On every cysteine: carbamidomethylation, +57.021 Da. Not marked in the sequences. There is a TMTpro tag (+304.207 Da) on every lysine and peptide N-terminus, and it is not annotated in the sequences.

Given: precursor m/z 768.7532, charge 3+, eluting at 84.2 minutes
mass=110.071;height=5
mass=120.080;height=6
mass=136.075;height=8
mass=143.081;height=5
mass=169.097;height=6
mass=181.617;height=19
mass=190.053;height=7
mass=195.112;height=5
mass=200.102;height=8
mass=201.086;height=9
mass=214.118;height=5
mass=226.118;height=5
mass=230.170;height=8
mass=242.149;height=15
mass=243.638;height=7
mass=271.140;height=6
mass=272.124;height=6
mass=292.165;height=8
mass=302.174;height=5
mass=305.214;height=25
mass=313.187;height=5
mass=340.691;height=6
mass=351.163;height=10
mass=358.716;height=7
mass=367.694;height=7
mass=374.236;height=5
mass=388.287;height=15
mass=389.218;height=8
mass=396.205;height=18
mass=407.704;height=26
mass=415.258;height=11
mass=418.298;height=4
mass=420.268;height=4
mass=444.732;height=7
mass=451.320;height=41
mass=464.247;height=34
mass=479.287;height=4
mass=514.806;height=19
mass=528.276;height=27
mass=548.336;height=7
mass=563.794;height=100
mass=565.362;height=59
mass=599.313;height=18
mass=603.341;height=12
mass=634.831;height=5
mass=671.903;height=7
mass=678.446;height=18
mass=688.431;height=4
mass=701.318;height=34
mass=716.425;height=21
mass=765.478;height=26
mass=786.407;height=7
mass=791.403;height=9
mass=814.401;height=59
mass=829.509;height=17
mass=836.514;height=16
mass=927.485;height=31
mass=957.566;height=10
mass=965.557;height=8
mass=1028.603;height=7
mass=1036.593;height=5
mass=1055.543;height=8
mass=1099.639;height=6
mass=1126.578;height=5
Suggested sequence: S[+79.9663]TQLLQAAAAEASLNK (0.90); alternatively ST[+79.9663]QLLQAAAAEASLNK (0.05)
Mods: phosphorylation on S1 | Elemental formula: C84[13C]14H169N22[15N]4O34P | Theoretical neutral mass: 2303.2383 Da | Precursor error: -0.2 ppm | Bonds covered: 12 of 15 | From protein: AP2-associated protein kinase 1 (AAK1, Q2M2I8) | Location: 652-667 | Measured neutral mass: 2303.238 Da
Peak labels for the leading candidate:
  143.081 internal AA
  200.102 internal QA
  201.086 internal AE
  214.118 internal AAA
  242.149 internal QL
  271.140 internal QAA
  272.124 internal AAE
  305.214 intact tag
  313.187 internal LQA
  374.236 y4-H2O 2+
  451.320 y1
  548.336 y2-NH3
  565.362 y2
  603.341 b3-H3PO4
  678.446 y3
  701.318 b3
  716.425 b4-H3PO4
  765.478 y4
  786.407 a4
  814.401 b4
  829.509 b5-H3PO4
  836.514 y5
  927.485 b5
  957.566 b6-H3PO4
  965.557 y6
  1028.603 b7-H3PO4
  1036.593 y7
  1055.543 b6
  1099.639 b8-H3PO4
  1126.578 b7

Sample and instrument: The origin of the sample is Homo sapiens. Conditions of this sample: strain: RPE1; material: cells; tmt mix: wild type and Cdh1 mutant, barasertib and untreated. For digestion, trypsin was used. Spectra were acquired by HCD fragmentation; the instrument was Orbitrap Eclipse.